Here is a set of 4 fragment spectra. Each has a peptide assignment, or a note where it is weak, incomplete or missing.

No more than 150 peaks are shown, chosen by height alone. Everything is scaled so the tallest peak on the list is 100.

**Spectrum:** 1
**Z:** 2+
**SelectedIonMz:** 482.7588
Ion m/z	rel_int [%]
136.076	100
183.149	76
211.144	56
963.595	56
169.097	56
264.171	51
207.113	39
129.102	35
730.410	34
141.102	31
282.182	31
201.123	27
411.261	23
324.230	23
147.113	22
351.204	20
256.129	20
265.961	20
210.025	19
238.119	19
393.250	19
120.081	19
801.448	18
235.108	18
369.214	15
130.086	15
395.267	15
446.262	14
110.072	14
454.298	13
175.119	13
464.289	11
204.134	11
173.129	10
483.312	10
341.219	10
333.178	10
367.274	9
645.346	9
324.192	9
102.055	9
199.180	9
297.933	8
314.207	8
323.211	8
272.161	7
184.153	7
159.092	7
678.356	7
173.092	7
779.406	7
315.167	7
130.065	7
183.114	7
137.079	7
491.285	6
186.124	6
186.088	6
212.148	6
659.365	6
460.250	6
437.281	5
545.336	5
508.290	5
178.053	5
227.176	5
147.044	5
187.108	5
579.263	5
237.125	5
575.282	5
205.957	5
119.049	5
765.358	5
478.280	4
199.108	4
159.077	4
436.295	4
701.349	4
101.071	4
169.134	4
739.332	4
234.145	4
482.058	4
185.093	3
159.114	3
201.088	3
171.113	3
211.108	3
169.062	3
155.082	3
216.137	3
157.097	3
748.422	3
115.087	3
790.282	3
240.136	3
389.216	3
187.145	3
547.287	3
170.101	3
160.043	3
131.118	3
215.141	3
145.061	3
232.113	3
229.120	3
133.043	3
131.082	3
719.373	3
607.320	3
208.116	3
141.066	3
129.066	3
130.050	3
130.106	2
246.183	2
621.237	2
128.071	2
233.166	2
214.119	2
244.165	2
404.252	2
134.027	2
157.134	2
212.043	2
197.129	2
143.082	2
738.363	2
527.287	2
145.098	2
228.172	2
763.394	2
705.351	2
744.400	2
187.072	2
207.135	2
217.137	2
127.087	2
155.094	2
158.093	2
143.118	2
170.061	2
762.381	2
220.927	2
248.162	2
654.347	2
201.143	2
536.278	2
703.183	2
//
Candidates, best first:
* YAANVLEGK: 99%
Mass error: +0.5 ppm
Matched intensity: 25%
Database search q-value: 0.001
Neutral mass: 963.503 Da
Cleavage: one end was not made by the enzyme
Interpreted peaks: immonium Y (136.076); a2 (207.113); y1-H2O (129.102); y7 (730.410); y1 (147.113); y8 (801.448); b2 (235.108); y1-NH3 (130.086); y4 (446.262); y2 (204.134); y3 (333.178); immonium E (102.055); y3-H2O (315.167); immonium Y isotope (137.079); y2-H2O (186.124); y5 (545.336); y2-NH3 (187.108); a2 isotope (208.116)

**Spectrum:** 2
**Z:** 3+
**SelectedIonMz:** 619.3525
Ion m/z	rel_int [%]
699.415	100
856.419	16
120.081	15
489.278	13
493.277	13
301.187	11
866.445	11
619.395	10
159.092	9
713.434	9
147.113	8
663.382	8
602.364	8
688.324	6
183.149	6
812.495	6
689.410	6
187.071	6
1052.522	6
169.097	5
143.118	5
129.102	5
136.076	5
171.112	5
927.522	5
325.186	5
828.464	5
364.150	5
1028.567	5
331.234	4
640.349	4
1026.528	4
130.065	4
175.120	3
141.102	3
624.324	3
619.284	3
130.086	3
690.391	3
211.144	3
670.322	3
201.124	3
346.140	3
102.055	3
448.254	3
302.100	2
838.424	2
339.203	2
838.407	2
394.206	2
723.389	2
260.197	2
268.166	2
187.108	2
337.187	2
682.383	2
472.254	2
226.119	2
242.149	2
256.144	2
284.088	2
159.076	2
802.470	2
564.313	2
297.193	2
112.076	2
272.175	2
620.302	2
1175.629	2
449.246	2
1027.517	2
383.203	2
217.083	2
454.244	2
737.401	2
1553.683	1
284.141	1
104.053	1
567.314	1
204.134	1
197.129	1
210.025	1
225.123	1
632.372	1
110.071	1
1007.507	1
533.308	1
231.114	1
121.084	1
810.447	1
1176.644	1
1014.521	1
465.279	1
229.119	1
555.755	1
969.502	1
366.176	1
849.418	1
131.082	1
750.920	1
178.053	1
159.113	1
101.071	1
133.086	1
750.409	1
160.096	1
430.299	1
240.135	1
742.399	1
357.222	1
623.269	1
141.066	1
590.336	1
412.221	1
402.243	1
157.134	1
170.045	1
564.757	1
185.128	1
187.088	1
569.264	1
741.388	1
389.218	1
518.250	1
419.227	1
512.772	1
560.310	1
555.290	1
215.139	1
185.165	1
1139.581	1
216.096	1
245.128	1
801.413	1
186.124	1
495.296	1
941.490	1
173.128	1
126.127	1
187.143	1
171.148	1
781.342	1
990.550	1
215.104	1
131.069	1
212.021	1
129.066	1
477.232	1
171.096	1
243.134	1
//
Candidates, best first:
* SITATPKDIVDNPKNIK isolated at M+2: 50%
Neutral mass: 1855.036 Da (M+2 peak)
Interpreted peaks: b7 (699.415); y6 (713.434); y1 (147.113); y1-H2O (129.102); b9 (927.522); y7 (828.464); y1-NH3 (130.086); b2 (201.124); y2 (260.197); b7-NH3 (682.383); int(NPKN) (454.244); y7-H2O (810.447); y6^2 (357.222); a2 (173.128)

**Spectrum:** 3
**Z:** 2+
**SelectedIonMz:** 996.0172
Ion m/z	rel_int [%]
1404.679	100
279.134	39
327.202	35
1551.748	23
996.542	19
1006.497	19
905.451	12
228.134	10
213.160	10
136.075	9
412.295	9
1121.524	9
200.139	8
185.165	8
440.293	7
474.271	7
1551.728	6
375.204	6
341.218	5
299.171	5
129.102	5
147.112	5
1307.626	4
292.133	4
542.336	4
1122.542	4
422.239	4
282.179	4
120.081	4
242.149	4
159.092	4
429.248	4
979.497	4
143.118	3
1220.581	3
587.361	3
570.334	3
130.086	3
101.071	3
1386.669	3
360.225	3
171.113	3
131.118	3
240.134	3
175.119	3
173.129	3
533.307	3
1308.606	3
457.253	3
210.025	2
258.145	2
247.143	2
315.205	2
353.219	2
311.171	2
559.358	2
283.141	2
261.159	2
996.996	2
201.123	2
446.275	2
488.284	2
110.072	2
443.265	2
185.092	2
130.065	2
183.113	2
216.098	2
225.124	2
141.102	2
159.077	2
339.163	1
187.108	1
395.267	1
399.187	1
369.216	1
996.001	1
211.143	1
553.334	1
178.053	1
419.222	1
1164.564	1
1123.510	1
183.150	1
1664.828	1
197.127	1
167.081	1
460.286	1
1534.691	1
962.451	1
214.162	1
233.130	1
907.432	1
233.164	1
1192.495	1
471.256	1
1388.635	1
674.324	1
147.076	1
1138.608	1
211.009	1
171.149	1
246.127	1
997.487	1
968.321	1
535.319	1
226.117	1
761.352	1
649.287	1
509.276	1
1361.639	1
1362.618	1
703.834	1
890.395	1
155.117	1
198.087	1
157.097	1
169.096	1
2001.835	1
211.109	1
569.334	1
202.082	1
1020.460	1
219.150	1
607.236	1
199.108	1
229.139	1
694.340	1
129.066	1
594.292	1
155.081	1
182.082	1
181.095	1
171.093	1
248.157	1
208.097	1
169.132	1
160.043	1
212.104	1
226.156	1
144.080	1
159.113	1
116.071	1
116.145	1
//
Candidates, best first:
* VLNIFPSVDTPTC[+71.0371]ATSVR: 65%
Neutral mass: 1990.020 Da
Interpreted peaks: y13 (1404.679); b3 (327.202); y14 (1551.748); y9 (1006.497); y8 (905.451); int(LN) (228.134); b2 (213.160); y10 (1121.524); int(LN-CO) (200.139); a2 (185.165); int(NIF) (375.204); int(LNI) (341.218); y12 (1307.626); immonium F (120.081); b5 (587.361); b5-NH3 (570.334); y13-H2O (1386.669); int(TP-CO) (171.113); y1 (175.119); y5 (533.307); a5 (559.358); int(IF) (261.159); int(LNIF) (488.284); int(PS) (185.092); int(SV) (187.108); int(PSVD) (399.187); y15 (1664.828); int(PS-H2O) (167.081); b2 isotope (214.162); int(IF-CO) (233.164); int(PS-CO) (157.097); int(SV-H2O) (169.096); int(TP) (199.108); int(LN) isotope (229.139); int(SV-CO) (159.113)

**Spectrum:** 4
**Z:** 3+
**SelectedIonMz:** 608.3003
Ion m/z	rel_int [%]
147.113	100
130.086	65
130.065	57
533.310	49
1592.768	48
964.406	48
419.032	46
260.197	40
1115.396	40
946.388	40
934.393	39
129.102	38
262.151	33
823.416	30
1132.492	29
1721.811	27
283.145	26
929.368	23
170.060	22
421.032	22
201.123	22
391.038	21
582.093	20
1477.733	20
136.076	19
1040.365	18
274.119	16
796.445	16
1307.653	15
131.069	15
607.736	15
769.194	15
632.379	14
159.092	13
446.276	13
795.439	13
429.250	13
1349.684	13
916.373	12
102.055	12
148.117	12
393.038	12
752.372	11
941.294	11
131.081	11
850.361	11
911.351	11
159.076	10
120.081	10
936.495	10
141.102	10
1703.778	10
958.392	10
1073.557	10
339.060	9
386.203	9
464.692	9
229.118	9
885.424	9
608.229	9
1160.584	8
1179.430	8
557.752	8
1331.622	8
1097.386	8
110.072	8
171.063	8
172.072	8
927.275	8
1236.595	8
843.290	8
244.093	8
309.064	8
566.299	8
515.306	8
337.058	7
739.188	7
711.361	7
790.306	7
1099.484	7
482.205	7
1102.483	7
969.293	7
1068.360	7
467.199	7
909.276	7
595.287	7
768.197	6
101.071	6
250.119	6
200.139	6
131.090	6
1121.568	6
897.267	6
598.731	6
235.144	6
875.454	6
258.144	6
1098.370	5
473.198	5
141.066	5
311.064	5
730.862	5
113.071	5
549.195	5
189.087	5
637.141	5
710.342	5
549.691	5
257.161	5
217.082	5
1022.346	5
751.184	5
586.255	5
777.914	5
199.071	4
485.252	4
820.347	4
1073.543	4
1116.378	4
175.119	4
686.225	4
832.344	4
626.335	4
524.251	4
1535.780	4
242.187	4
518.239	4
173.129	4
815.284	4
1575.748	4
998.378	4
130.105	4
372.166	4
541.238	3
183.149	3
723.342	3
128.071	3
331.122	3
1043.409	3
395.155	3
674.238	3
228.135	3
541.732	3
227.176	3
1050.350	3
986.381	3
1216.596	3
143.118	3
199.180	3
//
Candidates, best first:
* VEDQLDRIEQAFDSR isolated at M+2: 45%
Neutral mass: 1821.879 Da (M+2 peak)
Interpreted peaks: y13 (1592.768); y2 (262.151); y14 (1721.811); a2 (201.123); y12 (1477.733); y11 (1349.684); immonium E (102.055); immonium F (120.081); b2 (229.118); y10 (1236.595); y5 (595.287); immonium Q (101.071); y9 (1121.568); y12-NH3^2 (730.862); b8^2 (485.252); y1 (175.119); y4 (524.251); y13-NH3 (1575.748); y6 (723.342)

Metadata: Digested with trypsin. Charge deconvolution was applied to those fragments whose charge was readable.